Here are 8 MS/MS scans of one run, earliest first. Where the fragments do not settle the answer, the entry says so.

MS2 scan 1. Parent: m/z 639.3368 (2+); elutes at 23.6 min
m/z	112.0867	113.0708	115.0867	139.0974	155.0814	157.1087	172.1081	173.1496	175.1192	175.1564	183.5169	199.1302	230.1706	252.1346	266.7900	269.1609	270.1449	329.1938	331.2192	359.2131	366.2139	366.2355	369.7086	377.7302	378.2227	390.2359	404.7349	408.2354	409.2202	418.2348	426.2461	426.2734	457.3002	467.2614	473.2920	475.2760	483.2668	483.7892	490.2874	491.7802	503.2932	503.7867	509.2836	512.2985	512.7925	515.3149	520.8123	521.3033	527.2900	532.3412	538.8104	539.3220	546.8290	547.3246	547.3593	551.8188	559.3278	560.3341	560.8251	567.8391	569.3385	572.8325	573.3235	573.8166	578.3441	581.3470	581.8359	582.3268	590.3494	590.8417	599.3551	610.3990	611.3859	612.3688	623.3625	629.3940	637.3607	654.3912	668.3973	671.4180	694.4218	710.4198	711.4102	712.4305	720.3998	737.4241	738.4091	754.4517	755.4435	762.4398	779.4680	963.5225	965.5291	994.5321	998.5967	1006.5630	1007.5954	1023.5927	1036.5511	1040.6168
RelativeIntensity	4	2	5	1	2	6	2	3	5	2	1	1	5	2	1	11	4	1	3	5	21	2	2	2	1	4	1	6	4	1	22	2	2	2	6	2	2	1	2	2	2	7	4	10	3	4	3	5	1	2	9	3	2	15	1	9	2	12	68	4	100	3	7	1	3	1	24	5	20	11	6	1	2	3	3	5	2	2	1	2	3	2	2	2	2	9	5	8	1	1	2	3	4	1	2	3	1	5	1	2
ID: (tmt)-ERRT(ph)PPGR
Estimated probability: 0.90
Formula: C47[13C]4H90N18[15N]O17P; Share of listed intensity explained: 18%; Protein: Peptidyl-prolyl cis-trans isomerase G (PPIG, Q13427); Taxon: Homo sapiens; Order not fixed by the main ion series: P6-G7
Fragment assignments: 112.0867 = immonium R-17 | 157.1087 = y(1)-18 | 175.1192 = y(1) | 230.1706 = whole tag | 329.1938 = y(3) | 331.2192 = a(1) | 359.2131 = b(1) | 377.7302 = b(4)-98^2 | 408.2354 = y(4)-18 | 409.2202 = y(4)-17 | 426.2461 = y(4) | 503.2932 = b(7)-98^2 | 509.2836 = y(5)-98 | 515.3149 = b(2) | 590.3494 = precursor-98^2 | 654.3912 = b(3)-17 | 671.4180 = b(3) | 754.4517 = b(4)-98

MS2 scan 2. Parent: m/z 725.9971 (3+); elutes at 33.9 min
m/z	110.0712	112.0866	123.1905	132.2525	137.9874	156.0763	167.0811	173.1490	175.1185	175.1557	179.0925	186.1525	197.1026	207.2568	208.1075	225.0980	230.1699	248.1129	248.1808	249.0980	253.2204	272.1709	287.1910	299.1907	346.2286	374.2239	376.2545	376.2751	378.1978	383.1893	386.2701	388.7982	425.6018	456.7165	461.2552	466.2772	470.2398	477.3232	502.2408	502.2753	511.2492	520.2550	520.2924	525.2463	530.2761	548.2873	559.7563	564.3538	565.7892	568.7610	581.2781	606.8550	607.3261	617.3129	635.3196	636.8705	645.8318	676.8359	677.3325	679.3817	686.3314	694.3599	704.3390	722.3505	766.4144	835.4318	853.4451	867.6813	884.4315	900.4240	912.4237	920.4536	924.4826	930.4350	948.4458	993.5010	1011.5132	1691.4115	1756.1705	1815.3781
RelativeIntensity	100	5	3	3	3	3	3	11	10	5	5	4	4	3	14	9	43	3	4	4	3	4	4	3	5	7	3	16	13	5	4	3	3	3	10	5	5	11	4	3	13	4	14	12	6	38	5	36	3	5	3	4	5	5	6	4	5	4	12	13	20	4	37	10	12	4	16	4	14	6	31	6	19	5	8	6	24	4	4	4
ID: (tmt)-GSSSSSPEHS(ph)ASSDSTK(tmt)
Estimated probability: 0.80
Other possibilities: (tmt)-GSSSSS(ph)PEHSASSDSTK(tmt) - 0.20
Localization is not certain.
Protein: Ubiquitin carboxyl-terminal hydrolase 36 (USP36, Q9P275); Taxon: Homo sapiens
Fragment assignments (top candidate): 110.0712 = immonium H | 230.1699 = whole tag | 287.1910 = b(1) | 346.2286 = a(2) | 374.2239 = b(2) | 376.2751 = y(1) | 461.2552 = b(3) | 477.3232 = y(2) | 520.2924 = a(4) | 530.2761 = b(4)-18 | 548.2873 = b(4) | 564.3538 = y(3) | 565.7892 = y(9)-98^2 | 607.3261 = a(5) | 617.3129 = b(5)-18 | 635.3196 = b(5) | 679.3817 = y(4) | 694.3599 = a(6) | 704.3390 = b(6)-18 | 722.3505 = b(6) | 766.4144 = y(5) | 835.4318 = y(6)-18 | 853.4451 = y(6) | 920.4536 = a(8) | 924.4826 = y(7) | 930.4350 = b(8)-18 | 948.4458 = b(8) | 993.5010 = y(8)-98

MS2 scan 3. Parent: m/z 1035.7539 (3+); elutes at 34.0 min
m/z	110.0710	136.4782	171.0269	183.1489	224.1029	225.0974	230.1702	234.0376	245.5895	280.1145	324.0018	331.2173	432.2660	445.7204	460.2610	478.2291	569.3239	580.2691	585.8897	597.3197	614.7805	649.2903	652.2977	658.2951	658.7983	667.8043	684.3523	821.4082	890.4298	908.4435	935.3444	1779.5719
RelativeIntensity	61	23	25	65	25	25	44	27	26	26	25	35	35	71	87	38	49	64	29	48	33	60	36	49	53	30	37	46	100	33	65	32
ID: (tmt)-TEHSHS(ph)PGDSSAPIQNTDC(cam)C(cam)HSSER
Estimated probability: 0.90
Formula: C116[13C]4H187N39[15N]O51PS2; Share of listed intensity explained: 57%; Protein: Zinc finger protein Rlf (RLF, Q13129); Taxon: Homo sapiens; Order not fixed by the main ion series: S6-D18, C19-H21, S22-R25
Fragment assignments: 110.0710 = immonium H | 225.0974 = int(HS) | 230.1702 = whole tag | 331.2173 = b(1) | 432.2660 = a(2) | 445.7204 = b(6)-98^2 | 460.2610 = b(2) | 478.2291 = y(4) | 569.3239 = a(3) | 580.2691 = b(9)-98^2 | 597.3197 = b(3) | 684.3523 = b(4) | 821.4082 = b(5) | 890.4298 = b(6)-98 | 935.3444 = y(7)

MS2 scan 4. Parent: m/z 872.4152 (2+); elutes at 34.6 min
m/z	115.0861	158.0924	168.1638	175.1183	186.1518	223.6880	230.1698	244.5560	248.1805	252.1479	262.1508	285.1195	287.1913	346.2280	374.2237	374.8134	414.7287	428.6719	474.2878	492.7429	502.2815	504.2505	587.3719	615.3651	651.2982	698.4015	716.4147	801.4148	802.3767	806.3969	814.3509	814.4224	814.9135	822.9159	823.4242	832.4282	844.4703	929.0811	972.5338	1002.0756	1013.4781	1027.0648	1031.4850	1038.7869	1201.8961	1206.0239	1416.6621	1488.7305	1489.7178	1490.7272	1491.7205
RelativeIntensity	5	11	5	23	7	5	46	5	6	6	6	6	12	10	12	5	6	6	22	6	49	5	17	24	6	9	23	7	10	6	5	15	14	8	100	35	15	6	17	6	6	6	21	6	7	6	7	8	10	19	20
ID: (tmt)-GSQITQQST(ph)NQSR
Estimated probability: 0.65
Other possibilities: (tmt)-GSQITQQS(ph)TNQSR - 0.35
Localization is not certain.
Protein: Cyclin-dependent kinase 9 (CDK9, P50750); Taxon: Homo sapiens
Fragment assignments (top candidate): 158.0924 = y(1)-17 | 175.1183 = y(1) | 230.1698 = whole tag | 262.1508 = y(2) | 287.1913 = b(1) | 346.2280 = a(2) | 374.2237 = b(2) | 474.2878 = a(3) | 502.2815 = b(3) | 504.2505 = y(4) | 587.3719 = a(4) | 615.3651 = b(4) | 698.4015 = b(5)-18 | 716.4147 = b(5) | 802.3767 = y(7)-98 | 823.4242 = precursor-98^2 | 844.4703 = b(6) | 972.5338 = b(7) | 1031.4850 = y(9)-98

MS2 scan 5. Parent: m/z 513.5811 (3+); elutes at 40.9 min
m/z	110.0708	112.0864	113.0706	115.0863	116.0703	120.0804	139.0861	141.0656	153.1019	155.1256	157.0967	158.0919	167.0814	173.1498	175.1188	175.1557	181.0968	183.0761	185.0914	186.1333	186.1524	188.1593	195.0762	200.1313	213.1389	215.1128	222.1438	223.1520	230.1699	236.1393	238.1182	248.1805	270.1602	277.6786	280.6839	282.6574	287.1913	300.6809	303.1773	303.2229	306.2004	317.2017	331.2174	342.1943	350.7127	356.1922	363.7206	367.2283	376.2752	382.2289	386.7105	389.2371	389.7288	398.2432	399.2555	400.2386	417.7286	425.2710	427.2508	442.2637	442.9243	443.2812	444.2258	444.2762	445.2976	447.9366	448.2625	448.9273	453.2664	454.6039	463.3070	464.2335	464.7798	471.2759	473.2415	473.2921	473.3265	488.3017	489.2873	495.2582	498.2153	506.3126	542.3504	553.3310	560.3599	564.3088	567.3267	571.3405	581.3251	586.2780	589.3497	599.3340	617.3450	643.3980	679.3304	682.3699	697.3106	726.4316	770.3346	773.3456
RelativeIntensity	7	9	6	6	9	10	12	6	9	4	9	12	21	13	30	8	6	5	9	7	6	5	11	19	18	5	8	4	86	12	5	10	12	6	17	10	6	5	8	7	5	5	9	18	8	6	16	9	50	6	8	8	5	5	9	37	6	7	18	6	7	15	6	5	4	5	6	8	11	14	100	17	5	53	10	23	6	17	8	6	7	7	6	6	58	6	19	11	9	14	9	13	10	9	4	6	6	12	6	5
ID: (tmt)-TS(ph)AQTT(ph)PSK(tmt)
Estimated probability: 0.85
Other possibilities: (tmt)-TS(ph)AQT(ph)TPSK(tmt) - 0.10
Localization is not certain.
Formula: C53[13C]8H107N13[15N]2O26P2; Share of listed intensity explained: 37%; Protein: Centrosomal protein 43 (CEP43, O95684); Taxon: Homo sapiens; Order not fixed by the main ion series: A3-Q4, T5-T6
Fragment assignments (top candidate): 223.1520 = y(2)-18^2 | 230.1699 = whole tag | 280.6839 = y(3)^2 | 303.2229 = a(1) | 331.2174 = b(1) | 376.2752 = y(1) | 400.2386 = b(2)-98 | 445.2976 = y(2)-18 | 463.3070 = y(2) | 471.2759 = b(3)-98 | 498.2153 = b(2) | 542.3504 = y(3)-18 | 560.3599 = y(3) | 599.3340 = b(4)-98 | 643.3980 = y(4)-98 | 697.3106 = b(4)

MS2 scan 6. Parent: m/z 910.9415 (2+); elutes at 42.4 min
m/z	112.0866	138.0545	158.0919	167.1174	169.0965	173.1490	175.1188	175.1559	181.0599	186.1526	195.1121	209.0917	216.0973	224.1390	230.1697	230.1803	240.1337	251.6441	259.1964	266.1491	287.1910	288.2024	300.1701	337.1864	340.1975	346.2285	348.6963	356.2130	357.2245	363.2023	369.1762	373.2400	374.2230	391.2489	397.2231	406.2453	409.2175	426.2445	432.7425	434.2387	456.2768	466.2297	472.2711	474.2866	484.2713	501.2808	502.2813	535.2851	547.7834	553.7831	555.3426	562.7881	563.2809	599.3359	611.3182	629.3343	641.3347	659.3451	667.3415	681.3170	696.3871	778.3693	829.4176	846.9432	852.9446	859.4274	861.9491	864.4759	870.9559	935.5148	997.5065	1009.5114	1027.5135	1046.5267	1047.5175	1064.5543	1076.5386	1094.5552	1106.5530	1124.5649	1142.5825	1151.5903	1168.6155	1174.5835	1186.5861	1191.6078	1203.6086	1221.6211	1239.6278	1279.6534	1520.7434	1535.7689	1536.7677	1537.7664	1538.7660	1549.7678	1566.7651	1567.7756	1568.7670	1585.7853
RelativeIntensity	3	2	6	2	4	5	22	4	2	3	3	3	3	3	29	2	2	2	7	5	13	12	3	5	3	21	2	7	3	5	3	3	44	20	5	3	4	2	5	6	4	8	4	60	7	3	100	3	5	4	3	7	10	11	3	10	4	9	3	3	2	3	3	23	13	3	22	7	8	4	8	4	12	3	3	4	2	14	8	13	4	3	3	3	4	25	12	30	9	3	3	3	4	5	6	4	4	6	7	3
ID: (tmt)-GSQPPPAAESQSS(ph)LR
Estimated probability: 0.85
Other possibilities: (tmt)-GSQPPPAAESQS(ph)SLR - 0.10
Localization is not certain.
Formula: C70[13C]4H123N21[15N]O29P; Share of listed intensity explained: 62%; Protein: Band 4.1-like protein 2 (EPB41L2, O43491); Taxon: Homo sapiens; Order not fixed by the main ion series: P6-A7, S12-S13
Fragment assignments (top candidate): 112.0866 = immonium R-17 | 158.0919 = y(1)-17 | 167.1174 = int(PP-28) | 169.0965 = int(PA) | 175.1188 = y(1) | 195.1121 = int(PP) | 216.0973 = int(SQ) | 230.1697 = whole tag | 240.1337 = int(PAA) | 259.1964 = a(1) | 266.1491 = int(PPA) | 287.1910 = b(1) | 288.2024 = y(2) | 337.1864 = int(PPAA) | 346.2285 = a(2) | 356.2130 = b(2)-18 | 357.2245 = y(3)-98 | 363.2023 = int(PPPA) | 369.1762 = int(PAAE) | 374.2230 = b(2) | 434.2387 = int(PPPAA) | 466.2297 = int(PPAAE) | 474.2866 = a(3) | 484.2713 = b(3)-18 | 502.2813 = b(3) | 562.7881 = y(11)-98^2 | 563.2809 = int(PPPAAE) | 599.3359 = b(4) | 611.3182 = y(12)-98^2 | 659.3451 = y(6)-98 | 696.3871 = b(5) | 859.4274 = y(8)-98 | 861.9491 = precursor-98^2 | 864.4759 = b(7) | 935.5148 = b(8) | 1027.5135 = y(10)-98 | 1064.5543 = b(9) | 1124.5649 = y(11)-98 | 1151.5903 = b(10) | 1221.6211 = y(12)-98 | 1279.6534 = b(11)

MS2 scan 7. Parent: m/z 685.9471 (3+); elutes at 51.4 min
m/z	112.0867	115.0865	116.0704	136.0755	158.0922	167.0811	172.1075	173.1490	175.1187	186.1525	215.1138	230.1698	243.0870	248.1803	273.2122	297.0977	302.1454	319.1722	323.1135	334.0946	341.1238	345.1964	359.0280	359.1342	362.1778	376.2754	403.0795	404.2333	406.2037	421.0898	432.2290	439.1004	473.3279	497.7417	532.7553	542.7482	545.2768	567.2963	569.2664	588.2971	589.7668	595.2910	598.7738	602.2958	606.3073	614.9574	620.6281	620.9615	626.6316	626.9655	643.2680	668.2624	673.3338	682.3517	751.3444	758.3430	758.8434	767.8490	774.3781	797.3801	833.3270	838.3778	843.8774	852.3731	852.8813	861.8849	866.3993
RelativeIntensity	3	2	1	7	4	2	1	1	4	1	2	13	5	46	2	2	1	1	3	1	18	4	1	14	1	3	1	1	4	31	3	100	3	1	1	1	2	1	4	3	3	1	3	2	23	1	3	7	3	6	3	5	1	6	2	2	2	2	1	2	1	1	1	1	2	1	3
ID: (tmt)-DSYS(ph)SSRS(ph)DLYSSGR
Estimated probability: 0.45
Other possibilities: (tmt)-DSYSS(ph)SRS(ph)DLYSSGR - 0.25; (tmt)-DSYSSS(ph)RS(ph)DLYSSGR - 0.15
Localization is not certain.
Protein: RNA-binding motif protein, X chromosome (RBMX, P38159); Taxon: Homo sapiens
Fragment assignments (top candidate): 112.0867 = immonium R-17 | 136.0755 = immonium Y | 158.0922 = y(1)-17 | 175.1187 = y(1) | 215.1138 = y(2)-17 | 230.1698 = whole tag | 302.1454 = y(3)-17 | 319.1722 = y(3) | 345.1964 = b(1) | 404.2333 = a(2) | 406.2037 = y(4) | 432.2290 = b(2) | 497.7417 = b(7)-98^2 | 567.2963 = a(3) | 569.2664 = y(5) | 595.2910 = b(3) | 682.3517 = y(6) | 751.3444 = b(5)-98 | 797.3801 = y(7) | 838.3778 = b(6)-98 | 866.3993 = y(8)-98

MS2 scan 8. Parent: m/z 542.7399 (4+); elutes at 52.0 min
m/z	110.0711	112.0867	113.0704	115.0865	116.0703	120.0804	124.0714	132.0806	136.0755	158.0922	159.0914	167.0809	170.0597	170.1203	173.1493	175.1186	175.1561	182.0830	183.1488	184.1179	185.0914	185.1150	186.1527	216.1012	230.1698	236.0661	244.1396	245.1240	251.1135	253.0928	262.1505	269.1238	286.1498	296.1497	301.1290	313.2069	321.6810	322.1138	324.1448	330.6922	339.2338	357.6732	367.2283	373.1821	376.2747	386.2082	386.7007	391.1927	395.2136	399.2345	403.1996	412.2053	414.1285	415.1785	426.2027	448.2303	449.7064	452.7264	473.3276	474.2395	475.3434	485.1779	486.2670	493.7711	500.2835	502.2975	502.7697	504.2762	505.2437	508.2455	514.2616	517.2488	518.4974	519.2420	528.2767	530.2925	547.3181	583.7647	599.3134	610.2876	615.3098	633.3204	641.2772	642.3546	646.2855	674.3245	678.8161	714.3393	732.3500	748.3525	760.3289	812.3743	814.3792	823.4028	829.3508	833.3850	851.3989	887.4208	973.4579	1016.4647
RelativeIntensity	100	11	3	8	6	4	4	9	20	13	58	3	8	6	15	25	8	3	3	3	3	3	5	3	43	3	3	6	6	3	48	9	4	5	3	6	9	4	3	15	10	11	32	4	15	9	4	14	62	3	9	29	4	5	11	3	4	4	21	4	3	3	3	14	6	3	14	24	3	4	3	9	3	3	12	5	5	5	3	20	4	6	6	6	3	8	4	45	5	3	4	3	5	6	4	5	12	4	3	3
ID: (tmt)-HYS(ph)DHWEDERLESR
Estimated probability: 0.99
Formula: C87[13C]4H132N26[15N]O33P; Share of listed intensity explained: 67%; Protein: Histone-lysine N-methyltransferase SETD2 (SETD2, Q9BYW2); Taxon: Homo sapiens; Order not fixed by the main ion series: S3-D4
Fragment assignments: 110.0711 = immonium H | 112.0867 = immonium R-17 | 136.0755 = immonium Y | 158.0922 = y(1)-17 | 159.0914 = immonium W | 175.1186 = y(1) | 184.1179 = b(1)^2 | 230.1698 = whole tag | 244.1396 = y(2)-18 | 245.1240 = y(2)-17 | 253.0928 = int(DH) | 262.1505 = y(2) | 286.1498 = int(ER) | 296.1497 = int(HW-28) | 324.1448 = int(HW) | 330.6922 = y(5)^2 | 339.2338 = a(1) | 357.6732 = b(4)-98^2 | 367.2283 = b(1) | 373.1821 = y(3)-18 | 386.2082 = y(6)-18^2 | 386.7007 = y(6)-17^2 | 391.1927 = y(3) | 395.2136 = y(6)^2 | 399.2345 = int(ERL) | 426.2027 = b(5)-98^2 | 452.7264 = y(7)^2 | 486.2670 = y(4)-18 | 502.2975 = a(2) | 504.2762 = y(4) | 508.2455 = y(8)-18^2 | 514.2616 = int(DERL) | 517.2488 = y(8)^2 | 519.2420 = b(6)-98^2 | 528.2767 = int(ERLE) | 530.2925 = b(2) | 583.7647 = b(7)-98^2 | 599.3134 = b(3)-98 | 610.2876 = y(9)^2 | 641.2772 = b(8)-98^2 | 678.8161 = y(10)^2 | 714.3393 = b(4)-98 | 851.3989 = b(5)-98 | 887.4208 = y(7)-17 | 1016.4647 = y(8)-17

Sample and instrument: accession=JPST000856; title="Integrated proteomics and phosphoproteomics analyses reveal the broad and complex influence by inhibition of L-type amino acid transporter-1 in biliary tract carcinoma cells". organism=Homo sapiens. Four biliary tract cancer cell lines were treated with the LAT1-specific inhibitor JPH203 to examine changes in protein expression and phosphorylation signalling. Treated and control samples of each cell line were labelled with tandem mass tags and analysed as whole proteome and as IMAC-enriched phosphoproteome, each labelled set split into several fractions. Sample details: strain: KKU-055; material: biliary tract cancer cells; extract: IMAC phosphopeptide enrichment. The enzyme used for digestion was trypsin. Spectrometer: Q Exactive.